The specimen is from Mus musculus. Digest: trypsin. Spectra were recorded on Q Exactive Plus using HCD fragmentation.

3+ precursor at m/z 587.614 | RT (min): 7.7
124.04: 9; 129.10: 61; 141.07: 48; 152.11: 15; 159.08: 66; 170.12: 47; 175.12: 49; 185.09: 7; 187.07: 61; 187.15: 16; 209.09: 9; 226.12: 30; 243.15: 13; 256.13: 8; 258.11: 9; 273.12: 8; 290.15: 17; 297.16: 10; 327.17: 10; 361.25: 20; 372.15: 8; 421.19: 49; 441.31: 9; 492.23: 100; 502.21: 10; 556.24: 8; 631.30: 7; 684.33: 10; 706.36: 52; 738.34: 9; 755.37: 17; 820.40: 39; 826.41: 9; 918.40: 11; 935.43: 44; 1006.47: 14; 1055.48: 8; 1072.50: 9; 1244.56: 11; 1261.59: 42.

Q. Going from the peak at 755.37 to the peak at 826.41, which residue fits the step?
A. Measured gap 71.04 versus residue mass 71.04: a match to alanine (A).

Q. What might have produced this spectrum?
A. GEANKPSAADNK(hib)AMDR (probable)

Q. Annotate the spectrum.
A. 159.08 a2, 175.12 y1, 185.09 internal PS, 187.07 b2, 243.15 internal NK, 256.13 internal PSA, 258.11 b3, 273.12 y2-NH3, 290.15 y2, 327.17 internal PSAA, 372.15 b4, 421.19 y3, 492.23 y4, 556.24 internal PSAADN, 631.30 y11^2, 684.33 b7, 706.36 y5, 738.34 b8-NH3, 755.37 b8, 820.40 y6, 826.41 b9, 918.40 y7-NH3, 935.43 y7, 1006.47 y8, 1055.48 b11, 1244.56 y11-NH3, 1261.59 y11

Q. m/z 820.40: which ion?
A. The annotation at m/z 820.40 is y6, which stands for the last 6 residues (NKAMDR), charge 1+.